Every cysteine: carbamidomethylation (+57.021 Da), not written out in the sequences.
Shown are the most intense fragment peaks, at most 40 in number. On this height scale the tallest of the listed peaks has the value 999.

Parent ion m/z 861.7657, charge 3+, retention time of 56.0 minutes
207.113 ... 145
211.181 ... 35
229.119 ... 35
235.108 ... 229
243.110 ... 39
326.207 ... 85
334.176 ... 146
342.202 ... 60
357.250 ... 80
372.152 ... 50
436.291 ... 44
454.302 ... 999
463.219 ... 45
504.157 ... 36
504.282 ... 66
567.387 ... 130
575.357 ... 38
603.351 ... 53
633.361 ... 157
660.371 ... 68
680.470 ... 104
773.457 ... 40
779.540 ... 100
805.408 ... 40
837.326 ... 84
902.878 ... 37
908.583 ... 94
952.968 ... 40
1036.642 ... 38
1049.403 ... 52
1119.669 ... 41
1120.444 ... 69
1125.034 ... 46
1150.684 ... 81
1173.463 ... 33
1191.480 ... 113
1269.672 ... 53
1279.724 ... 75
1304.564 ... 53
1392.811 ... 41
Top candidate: AYVEGSDDPDAALENQEVILPPLK [0.99]
Mods: none | Molecular formula: C114H179N27O41 | Monoisotopic mass: 2582.2752 Da | Measured neutral mass: 2582.275 Da
Peak assignments: 207.113 -> a2+, 229.119 -> VE internal, 235.108 -> b2+, 243.110 -> NQ internal, 334.176 -> b3+, 342.202 -> EVI internal, 357.250 -> y3+, 372.152 -> ENQ internal, 436.291 -> y4-H2O+, 454.302 -> y4+, 463.219 -> b4+, 567.387 -> y5+, 680.470 -> y6+, 779.540 -> y7+, 837.326 -> b8+, 908.583 -> y8+, 1036.642 -> y9+, 1049.403 -> b10+, 1120.444 -> b11+, 1150.684 -> y10+, 1173.463 -> b12-H2O+, 1191.480 -> b12+, 1279.724 -> y11+, 1304.564 -> b13+, 1392.811 -> y12+

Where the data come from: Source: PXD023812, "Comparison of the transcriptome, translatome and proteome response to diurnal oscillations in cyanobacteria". Organism: Synechocystis sp. PCC 6803 substr. GT-I. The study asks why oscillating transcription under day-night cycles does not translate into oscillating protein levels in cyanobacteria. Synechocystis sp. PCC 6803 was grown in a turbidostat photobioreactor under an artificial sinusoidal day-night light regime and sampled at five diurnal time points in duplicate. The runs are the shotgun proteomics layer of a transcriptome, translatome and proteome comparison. Bead-beating lysis in 8 M urea/TEAB, DTT/CAA reduction-alkylation, Lys-C then trypsin digestion, C18 Sep-Pak cleanup; nanoLC on 50 cm C18 column, 90 min gradient, Q Exactive HF data-dependent Top 8 acquisition. Sample conditions: strain: PCC 6803 substrain GT-I; material: cells; medium: BG-11; setting: turbidostat photobioreactor, artificial day-night light regime, 7% CO2. Protease used: trypsin. Spectra were acquired by HCD fragmentation; the instrument was Q Exactive HF.